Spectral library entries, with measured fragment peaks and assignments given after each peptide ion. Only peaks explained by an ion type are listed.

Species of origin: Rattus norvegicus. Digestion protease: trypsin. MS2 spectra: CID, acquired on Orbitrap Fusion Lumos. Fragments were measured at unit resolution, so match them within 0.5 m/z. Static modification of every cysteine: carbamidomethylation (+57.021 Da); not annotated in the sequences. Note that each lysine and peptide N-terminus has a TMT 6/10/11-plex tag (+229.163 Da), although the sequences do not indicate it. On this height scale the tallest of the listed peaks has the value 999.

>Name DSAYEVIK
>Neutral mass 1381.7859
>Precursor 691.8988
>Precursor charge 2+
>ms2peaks
345.3, 247 b(1)
376.3, 608 y(1)
432.3, 194 b(2)
489.3, 500 y(2)
503.2, 246 b(3)
588.4, 566 y(3)
666.3, 335 b(4)
682.8, 999 parent-H2O^2
717.4, 295 y(4)
795.3, 733 b(5)
880.5, 403 y(5)
894.5, 664 b(6)
951.6, 215 y(6)
1007.6, 397 b(7)
1038.6, 538 y(7)
Chance of being right: 0.99

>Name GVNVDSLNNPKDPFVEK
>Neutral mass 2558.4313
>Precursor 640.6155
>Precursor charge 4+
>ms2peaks
376.3, 181 y(1)
425.0, 235 y(5)^2
505.4, 488 y(2)
506.3, 96 y(2) M+1
571.7, 465 b(9)^2
709.7, 999 y(8)^2
766.6, 289 y(9)^2
783.4, 88 b(6)-H2O
801.5, 108 b(6)
823.7, 310 y(10)^2
848.5, 252 y(5)
856.7, 362 b(12)^2
914.6, 83 b(7)
978.8, 95 b(14)^2
Chance of being right: 0.99

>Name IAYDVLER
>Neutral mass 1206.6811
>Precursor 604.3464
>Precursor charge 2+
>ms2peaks
175.2, 38 y(1)
315.2, 64 a(1)
343.2, 97 b(1)
400.2, 42 y(3)-NH3
414.4, 43 b(2)
516.3, 911 y(4)
517.1, 31 y(4) M+1
577.3, 41 b(3)
595.4, 240 parent-H2O^2
631.2, 31 y(5)
692.4, 999 b(4)
693.3, 36 b(4) M+1
791.4, 209 b(5)
794.4, 63 y(6)
865.5, 249 y(7)
866.5, 36 y(7) M+1
904.6, 159 b(6)
1033.6, 305 b(7)
Chance of being right: 0.99